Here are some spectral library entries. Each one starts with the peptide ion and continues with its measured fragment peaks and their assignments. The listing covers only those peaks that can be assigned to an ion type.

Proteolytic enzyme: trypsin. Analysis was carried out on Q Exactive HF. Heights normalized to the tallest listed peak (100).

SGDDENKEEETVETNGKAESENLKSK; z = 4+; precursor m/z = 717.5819
[129.102,100%] [y_1-H2O]
[130.086,7%] [y_1-NH3]
[145.061,34%] [b_2]
[147.113,11%] [y_1]
[173.129,26%] [int TV-CO]
[186.124,12%] [int GK]
[188.102,4%] [int TN-CO]
[201.123,17%] [int TV]
[203.102,5%] [int ET-CO]
[213.086,11%] [int ET-H2O]
[216.099,6%] [int TN]
[216.135,11%] [y_2-H2O]
[217.082,5%] [int ES]
[229.118,9%] [int VE]
[231.061,4%] [int DD]
[231.097,8%] [int ET]
[234.145,32%] [y_2]
[241.081,8%] [int EE-H2O]
[242.186,4%] [int LK]
[243.144,4%] [int NK]
[244.094,4%] [int EN]
[245.076,6%] [int DE]
[259.092,7%] [int EE]
[260.088,20%] [b_3]
[312.153,4%] [int ETV-H2O]
[330.167,7%] [int ETV]
[331.125,4%] [int SEN]
[362.241,19%] [y_3]
[375.114,9%] [b_4]
[475.322,6%] [y_4]
[486.143,3%] [b_5-H2O]
[504.158,6%] [b_5]
[516.233,4%] [int KEEE]
[589.365,9%] [y_5]
[595.822,5%] [y_11²⁺]
[652.839,7%] [y_12²⁺]
[694.848,6%] [y_13-NH3²⁺]
[703.371,15%] [y_13²⁺]
[746.293,4%] [b_7]
[758.879,6%] [y_14-H2O²⁺]
[759.370,6%] [y_14-NH3²⁺]
[767.884,21%] [y_14²⁺]
[805.443,17%] [y_7]
[857.321,5%] [b_8-H2O]
[858.309,5%] [b_8-NH3]
[867.937,6%] [y_16²⁺]
[875.333,10%] [b_8]
[916.466,5%] [y_8-H2O]
[934.475,12%] [y_8]
[988.492,4%] [y_9-NH3]
[1004.389,12%] [b_9]
[1005.523,34%] [y_9]
[1133.405,7%] [b_10]
[1190.614,8%] [y_11]
[1216.449,6%] [b_11-H2O]
[1304.675,5%] [y_12]
P(correct): 99%

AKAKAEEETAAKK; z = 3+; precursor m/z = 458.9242
[129.102,100%] [y_1-H2O]
[130.086,11%] [y_1-NH3]
[147.112,16%] [y_1]
[182.128,2%] [b_2-H2O]
[183.113,3%] [b_2-NH3]
[200.139,15%] [b_2]
[243.179,1%] [a_3]
[253.165,2%] [b_3-H2O]
[257.196,2%] [y_2-H2O]
[258.182,1%] [y_2-NH3]
[271.176,5%] [b_3]
[275.206,5%] [y_2]
[311.170,1%] [int KAE-H2O]
[329.179,1%] [int KAE]
[346.244,4%] [y_3]
[399.271,3%] [b_4]
[400.218,1%] [int AKAE]
[417.282,5%] [y_4]
[518.329,6%] [y_5]
[647.370,2%] [y_6]
[758.405,1%] [y_7-H2O]
[776.411,2%] [y_7]
[887.446,1%] [y_8-H2O]
[905.455,1%] [y_8]
[976.492,4%] [y_9]
P(correct): 99%

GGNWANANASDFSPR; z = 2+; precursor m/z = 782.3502
[120.081,35%] [F immonium]
[159.092,100%] [W immonium]
[172.073,14%] [int GN]
[175.119,32%] [y_1]
[186.088,13%] [int AN]
[229.094,27%] [b_3]
[255.145,39%] [y_2-NH3]
[272.172,27%] [y_2]
[359.203,21%] [y_3]
[469.183,27%] [b_5-NH3]
[486.207,9%] [b_5]
[506.272,83%] [y_4]
[583.233,12%] [b_6-NH3]
[654.261,9%] [b_7-NH3]
[708.326,32%] [y_6]
[779.371,35%] [y_7]
[876.386,12%] [y_8-NH3]
[893.417,43%] [y_8]
[947.434,11%] [y_9-NH3]
[964.452,43%] [y_9]
[1061.475,14%] [y_10-NH3]
[1078.496,75%] [y_10]
[1149.533,62%] [y_11]
P(correct): 99%

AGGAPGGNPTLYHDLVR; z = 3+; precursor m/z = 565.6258
[129.066,52%] [b_2]
[136.076,43%] [Y immonium]
[155.081,29%] [int PG]
[158.091,14%] [a_3]
[171.112,17%] [int PT-CO]
[175.118,46%] [y_1]
[186.087,100%] [b_3]
[197.127,13%] [int TL-H2O]
[199.109,20%] [int PT]
[212.101,24%] [int NP]
[215.138,29%] [int TL]
[226.118,16%] [int GAP]
[326.145,38%] [int PGGN]
[387.270,16%] [y_3]
[639.353,22%] [y_5]
[802.415,40%] [y_6]
[915.515,28%] [y_7]
[1016.542,23%] [y_8]
P(correct): 99%